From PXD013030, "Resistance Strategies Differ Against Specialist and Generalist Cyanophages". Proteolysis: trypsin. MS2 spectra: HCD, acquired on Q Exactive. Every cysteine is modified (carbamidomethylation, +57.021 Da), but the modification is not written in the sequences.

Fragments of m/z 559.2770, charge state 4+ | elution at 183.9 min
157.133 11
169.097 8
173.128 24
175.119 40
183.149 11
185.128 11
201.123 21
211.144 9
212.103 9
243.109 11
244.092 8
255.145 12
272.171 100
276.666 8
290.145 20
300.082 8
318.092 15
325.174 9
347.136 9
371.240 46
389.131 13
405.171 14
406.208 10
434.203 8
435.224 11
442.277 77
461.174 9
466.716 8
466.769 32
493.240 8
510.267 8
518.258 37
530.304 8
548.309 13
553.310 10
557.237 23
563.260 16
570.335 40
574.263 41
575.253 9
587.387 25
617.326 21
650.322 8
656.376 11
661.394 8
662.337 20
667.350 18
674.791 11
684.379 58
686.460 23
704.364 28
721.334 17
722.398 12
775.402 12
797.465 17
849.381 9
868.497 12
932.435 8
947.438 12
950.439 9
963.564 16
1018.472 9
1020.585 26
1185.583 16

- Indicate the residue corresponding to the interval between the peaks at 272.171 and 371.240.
  A difference of 99.069 is observed; it matches valine (V), residue mass 99.068.

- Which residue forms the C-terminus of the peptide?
  R, that is, arginine.

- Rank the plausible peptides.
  {"AAGM[+15.9949]NLFQTVDSDALNQAVPR": 0.99}

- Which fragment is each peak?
  175.12 [y1] | 272.17 [y2] | 371.24 [y3] | 442.28 [y4] | 570.34 [y5] | 684.38 [y6] | 797.47 [y7] | 868.50 [y8] | 1185.58 [y11] | 347.14 [b4] | 574.26 [b6] | 721.33 [b7] | 950.44 [b9] | 255.15 [y2-NH3] | 553.31 [y5-NH3] | 667.35 [y6-NH3] | 510.27 [b6-CH4SO] | 557.24 [b6-NH3] | 932.44 [b9-H2O] | 157.13 [internal-AL-CO] | 173.13 [internal-TV-CO] | 185.13 [internal-AL] | 201.12 [internal-TV] | 243.11 [internal-NQ] | 300.08 [internal-DSD-H2O] | 318.09 [internal-DSD] | 389.13 [internal-DSDA]

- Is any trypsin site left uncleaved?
  Missed sites: 0.